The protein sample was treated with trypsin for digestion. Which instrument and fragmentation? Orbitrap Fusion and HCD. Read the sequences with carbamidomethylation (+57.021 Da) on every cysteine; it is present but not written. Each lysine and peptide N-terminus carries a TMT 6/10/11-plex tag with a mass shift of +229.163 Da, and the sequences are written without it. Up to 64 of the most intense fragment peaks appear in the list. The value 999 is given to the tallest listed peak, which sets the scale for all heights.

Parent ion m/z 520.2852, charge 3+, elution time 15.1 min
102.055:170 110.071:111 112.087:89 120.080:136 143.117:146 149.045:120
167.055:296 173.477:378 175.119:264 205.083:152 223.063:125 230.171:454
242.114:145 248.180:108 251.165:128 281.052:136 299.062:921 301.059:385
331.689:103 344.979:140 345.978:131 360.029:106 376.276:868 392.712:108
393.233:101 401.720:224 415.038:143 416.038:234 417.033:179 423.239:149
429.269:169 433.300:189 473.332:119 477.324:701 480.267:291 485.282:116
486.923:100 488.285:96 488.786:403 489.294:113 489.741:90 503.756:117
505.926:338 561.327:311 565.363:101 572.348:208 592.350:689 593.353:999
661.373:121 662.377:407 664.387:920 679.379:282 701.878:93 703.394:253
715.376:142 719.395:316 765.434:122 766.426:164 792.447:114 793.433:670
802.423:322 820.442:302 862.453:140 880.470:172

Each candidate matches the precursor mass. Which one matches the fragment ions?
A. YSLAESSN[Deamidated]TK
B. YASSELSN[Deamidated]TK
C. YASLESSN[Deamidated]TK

Choose A, YSLAESSN[Deamidated]TK. The b and y ion matches total 11 for A, 6 for B and 9 for C.

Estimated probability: 0.99
What each peak is:
376.28	y1
477.32	y2
592.35	y3
679.38	y4
766.43	y5
393.23	b1
480.27	b2
593.35	b3
664.39	b4
793.43	b5
880.47	b6
661.37	y4-H2O
862.45	b6-H2O
565.36	a3
765.43	a5
102.06	immonium E
230.17	whole tag